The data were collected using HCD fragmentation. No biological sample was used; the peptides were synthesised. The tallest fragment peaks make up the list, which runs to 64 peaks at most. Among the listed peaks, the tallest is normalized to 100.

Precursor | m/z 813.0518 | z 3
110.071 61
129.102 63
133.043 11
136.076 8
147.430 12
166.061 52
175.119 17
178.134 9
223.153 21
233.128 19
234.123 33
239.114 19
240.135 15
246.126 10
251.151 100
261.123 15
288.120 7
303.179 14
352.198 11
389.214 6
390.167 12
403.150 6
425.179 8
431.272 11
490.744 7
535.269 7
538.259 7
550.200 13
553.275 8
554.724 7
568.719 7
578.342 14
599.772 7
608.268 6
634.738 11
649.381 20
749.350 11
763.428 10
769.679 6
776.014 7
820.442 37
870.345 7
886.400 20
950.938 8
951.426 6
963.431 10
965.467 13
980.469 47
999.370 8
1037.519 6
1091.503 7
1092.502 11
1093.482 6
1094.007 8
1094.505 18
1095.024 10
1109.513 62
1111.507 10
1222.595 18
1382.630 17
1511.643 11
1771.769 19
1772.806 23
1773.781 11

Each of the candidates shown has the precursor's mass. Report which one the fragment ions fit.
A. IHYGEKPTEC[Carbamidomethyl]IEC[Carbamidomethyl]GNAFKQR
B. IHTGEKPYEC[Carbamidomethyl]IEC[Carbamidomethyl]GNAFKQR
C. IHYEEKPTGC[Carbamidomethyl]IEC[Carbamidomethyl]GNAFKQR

B fits best. Matching the b and y ions to the spectrum gives 15 for A, 19 for B and 15 for C.

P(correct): 99%
Annotation: 110.071 -> imm H | 133.043 -> imm C(cam) | 136.076 -> imm Y | 175.119 -> y1+ | 223.153 -> a2+ | 233.128 -> int PY-CO | 239.114 -> int HT | 251.151 -> b2+ | 261.123 -> int PY | 288.120 -> int TGE | 303.179 -> y2+ | 352.198 -> b3+ | 390.167 -> int PYE | 425.179 -> int HTGE | 431.272 -> y3+ | 490.744 -> y8++ | 538.259 -> b5+ | 550.200 -> int PYEC[Carbamidomethyl] | 578.342 -> y4+ | 599.772 -> b10-NH3++ | 608.268 -> b10++ | 649.381 -> y5+ | 763.428 -> y6+ | 820.442 -> y7+ | 886.400 -> y14++ | 963.431 -> y8-NH3+ | 980.469 -> y8+ | 1037.519 -> b9-H2O+ | 1091.503 -> y9-H2O+ | 1092.502 -> y9-NH3+ | 1094.007 -> y18++ | 1094.505 -> y18++ iso1 | 1109.513 -> y9+ | 1222.595 -> y10+ | 1382.630 -> y11+ | 1771.769 -> y14+